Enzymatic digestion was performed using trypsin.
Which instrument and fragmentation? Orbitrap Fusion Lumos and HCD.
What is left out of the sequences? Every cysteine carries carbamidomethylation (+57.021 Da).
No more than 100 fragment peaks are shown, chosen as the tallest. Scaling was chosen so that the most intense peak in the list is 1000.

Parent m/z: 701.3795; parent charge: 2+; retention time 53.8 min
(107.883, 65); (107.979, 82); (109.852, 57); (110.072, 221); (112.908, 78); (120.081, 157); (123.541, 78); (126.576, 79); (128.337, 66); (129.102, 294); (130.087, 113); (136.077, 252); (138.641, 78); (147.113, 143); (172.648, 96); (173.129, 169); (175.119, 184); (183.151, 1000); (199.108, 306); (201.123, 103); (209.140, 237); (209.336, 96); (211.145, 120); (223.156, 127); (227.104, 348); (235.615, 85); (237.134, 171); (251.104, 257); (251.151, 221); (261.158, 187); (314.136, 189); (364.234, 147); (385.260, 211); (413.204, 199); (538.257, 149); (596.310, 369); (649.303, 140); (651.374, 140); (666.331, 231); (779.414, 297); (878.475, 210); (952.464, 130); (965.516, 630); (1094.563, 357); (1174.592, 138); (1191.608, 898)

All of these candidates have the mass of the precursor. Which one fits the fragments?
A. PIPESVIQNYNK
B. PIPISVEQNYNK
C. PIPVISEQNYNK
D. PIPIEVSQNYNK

A
Matched ions (b and y): 11 for A, 8 for B, 8 for C and 8 for D.

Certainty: very high
Ion assignments: 183.151 a2, 1191.608 y10, 965.516 y8, 596.310 y10++, 1094.563 y9, 227.104 int. PE, 199.108 int. PE-CO, 779.414 y6, 129.102 y1-H2O, 136.077 immonium Y, 666.331 y5, 878.475 y7, 413.204 int. PESV, 314.136 int. PES, 261.158 y2, 538.257 y4, 147.113 y1, 649.303 y5-NH3, 1174.592 y10-NH3, 211.145 b2, 130.087 y1-NH3